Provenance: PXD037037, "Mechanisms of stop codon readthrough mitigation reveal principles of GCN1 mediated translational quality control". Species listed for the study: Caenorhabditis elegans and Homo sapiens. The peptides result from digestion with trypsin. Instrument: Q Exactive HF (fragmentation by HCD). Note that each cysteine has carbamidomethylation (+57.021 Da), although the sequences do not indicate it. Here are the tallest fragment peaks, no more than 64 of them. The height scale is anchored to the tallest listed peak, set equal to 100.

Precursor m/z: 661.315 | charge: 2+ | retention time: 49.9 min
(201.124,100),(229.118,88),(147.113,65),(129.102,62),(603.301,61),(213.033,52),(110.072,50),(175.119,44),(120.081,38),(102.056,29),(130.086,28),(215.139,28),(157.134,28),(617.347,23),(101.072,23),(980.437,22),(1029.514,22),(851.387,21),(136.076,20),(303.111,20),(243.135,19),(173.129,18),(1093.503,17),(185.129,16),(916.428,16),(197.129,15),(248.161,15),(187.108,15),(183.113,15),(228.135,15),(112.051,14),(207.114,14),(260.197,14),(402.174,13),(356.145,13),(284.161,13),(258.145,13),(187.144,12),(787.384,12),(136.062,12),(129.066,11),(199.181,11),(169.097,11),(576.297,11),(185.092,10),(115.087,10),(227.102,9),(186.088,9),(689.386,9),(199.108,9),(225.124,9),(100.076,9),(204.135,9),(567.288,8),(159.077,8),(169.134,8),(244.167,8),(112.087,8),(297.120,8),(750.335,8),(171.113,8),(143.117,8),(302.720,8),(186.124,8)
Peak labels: y1 (147.113), y2 (248.161), y5 (603.301), y6 (750.335), y7 (851.387), y8 (980.437), y9 (1093.503), b2 (229.118), y1-H2O (129.102), y1-NH3 (130.086), y7-CH4SO (787.384), y8-CH4SO (916.428), y9-CH4SO (1029.514), a2 (201.124), internal-PEE (356.145), immonium E (102.056)
Putative IDs:
#1 VELETM[+15.9949]PEETK: 99%
Mods: oxidation on M6; Theoretical neutral mass: 1320.6119 Da; Intensity explained: 44%; Backbone bonds with an ion: 7 of 10; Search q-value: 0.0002; Protein: 3-dehydrosphinganine reductase (CELE_Y37E11AM.3, U4PBL3); Taxon: Caenorhabditis elegans; Order not shown by the fragments: V1-E2, P7-E9